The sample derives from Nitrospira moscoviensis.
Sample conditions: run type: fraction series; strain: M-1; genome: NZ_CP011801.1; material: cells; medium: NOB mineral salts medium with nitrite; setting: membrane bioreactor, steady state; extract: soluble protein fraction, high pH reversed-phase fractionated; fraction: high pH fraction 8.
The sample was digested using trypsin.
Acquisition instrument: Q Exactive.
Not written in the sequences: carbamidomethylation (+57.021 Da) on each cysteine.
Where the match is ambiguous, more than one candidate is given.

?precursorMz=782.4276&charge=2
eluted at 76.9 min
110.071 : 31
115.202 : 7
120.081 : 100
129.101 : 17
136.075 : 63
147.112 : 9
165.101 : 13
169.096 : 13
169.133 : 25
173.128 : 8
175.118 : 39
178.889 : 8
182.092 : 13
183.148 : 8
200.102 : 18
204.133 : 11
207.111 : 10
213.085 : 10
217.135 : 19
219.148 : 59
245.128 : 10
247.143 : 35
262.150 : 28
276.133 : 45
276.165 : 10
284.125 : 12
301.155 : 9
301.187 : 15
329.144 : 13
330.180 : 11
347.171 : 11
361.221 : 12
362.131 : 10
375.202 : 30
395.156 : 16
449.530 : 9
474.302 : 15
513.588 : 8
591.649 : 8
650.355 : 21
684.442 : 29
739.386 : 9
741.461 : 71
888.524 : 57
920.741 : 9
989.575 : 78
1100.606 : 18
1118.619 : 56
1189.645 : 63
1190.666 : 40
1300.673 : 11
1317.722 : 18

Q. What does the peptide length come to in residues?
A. Residues: 14.

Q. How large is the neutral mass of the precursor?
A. Subtract 1.00728 from the m/z and multiply the result by 2: 1562.841 Da.

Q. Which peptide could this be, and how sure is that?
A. VFQAETFGPILVSR
How sure: near certain, 99%

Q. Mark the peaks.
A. 175.118 = y1 | 262.150 = y2 | 361.221 = y3 | 474.302 = y4 | 684.442 = y6 | 741.461 = y7 | 888.524 = y8 | 989.575 = y9 | 1118.619 = y10 | 1189.645 = y11 | 1317.722 = y12 | 247.143 = b2 | 375.202 = b3 | 1100.606 = y10-H2O | 1300.673 = y12-NH3 | 650.355 = y12-H2O^2+ | 219.148 = a2 | 200.102 = internal QA | 276.133 = internal FQ | 329.144 = internal QAE | 347.171 = internal FQA | 120.081 = immonium F